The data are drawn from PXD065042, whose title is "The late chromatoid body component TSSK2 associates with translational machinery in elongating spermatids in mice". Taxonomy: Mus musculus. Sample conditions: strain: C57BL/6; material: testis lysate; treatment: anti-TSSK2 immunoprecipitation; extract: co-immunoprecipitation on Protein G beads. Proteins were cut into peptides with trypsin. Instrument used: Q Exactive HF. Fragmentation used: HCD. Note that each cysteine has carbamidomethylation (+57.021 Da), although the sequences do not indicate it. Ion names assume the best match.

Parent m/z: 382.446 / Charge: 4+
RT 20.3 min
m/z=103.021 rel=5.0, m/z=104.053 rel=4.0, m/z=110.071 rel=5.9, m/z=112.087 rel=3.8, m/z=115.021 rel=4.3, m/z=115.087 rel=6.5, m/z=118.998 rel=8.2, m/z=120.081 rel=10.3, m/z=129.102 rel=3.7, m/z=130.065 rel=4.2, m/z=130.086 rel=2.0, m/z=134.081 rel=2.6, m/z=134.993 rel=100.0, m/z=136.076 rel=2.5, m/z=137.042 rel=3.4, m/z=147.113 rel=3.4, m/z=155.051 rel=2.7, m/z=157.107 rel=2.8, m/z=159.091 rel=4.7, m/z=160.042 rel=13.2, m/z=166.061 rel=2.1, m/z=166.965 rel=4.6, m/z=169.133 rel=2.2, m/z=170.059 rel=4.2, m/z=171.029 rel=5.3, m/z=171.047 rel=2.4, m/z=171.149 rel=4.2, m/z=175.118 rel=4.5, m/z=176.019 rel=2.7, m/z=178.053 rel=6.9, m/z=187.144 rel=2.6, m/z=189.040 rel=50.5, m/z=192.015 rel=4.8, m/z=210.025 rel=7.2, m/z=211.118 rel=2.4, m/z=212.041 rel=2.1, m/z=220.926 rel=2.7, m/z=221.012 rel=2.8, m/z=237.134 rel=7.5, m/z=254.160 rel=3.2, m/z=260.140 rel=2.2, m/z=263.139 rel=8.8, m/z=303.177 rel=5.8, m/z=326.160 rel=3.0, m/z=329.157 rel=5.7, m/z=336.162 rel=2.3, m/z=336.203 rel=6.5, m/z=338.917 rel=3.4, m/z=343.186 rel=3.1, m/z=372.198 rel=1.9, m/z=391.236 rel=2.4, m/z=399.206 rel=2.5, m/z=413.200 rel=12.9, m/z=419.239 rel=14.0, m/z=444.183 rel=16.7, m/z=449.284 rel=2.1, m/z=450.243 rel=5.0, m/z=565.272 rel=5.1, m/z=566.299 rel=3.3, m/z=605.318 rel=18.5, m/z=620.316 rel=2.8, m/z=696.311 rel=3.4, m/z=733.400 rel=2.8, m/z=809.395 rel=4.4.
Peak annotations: {"263.139": "y2+", "419.239": "y3+", "605.318": "y4+", "329.157": "b3+", "444.183": "b4+", "336.162": "b6++", "413.200": "b8++", "112.087": "imm(R-NH3)", "120.081": "imm(F)", "159.091": "imm(W)"}
Proposed peptides: {"RGDDARPGPWRPF": "99%"}
PTMs: none; Formula: C68H99N23O18; Calculated monoisotopic mass: 1525.7538 Da; Intensity explained: 21%; Protein: Eukaryotic translation initiation factor 3 subunit A (Eif3a, P23116); Protein positions: 1121-1133; Species: Mus musculus; Residues whose order the peaks leave open: R1-D3, A5-R6, P7-G8, P12-F13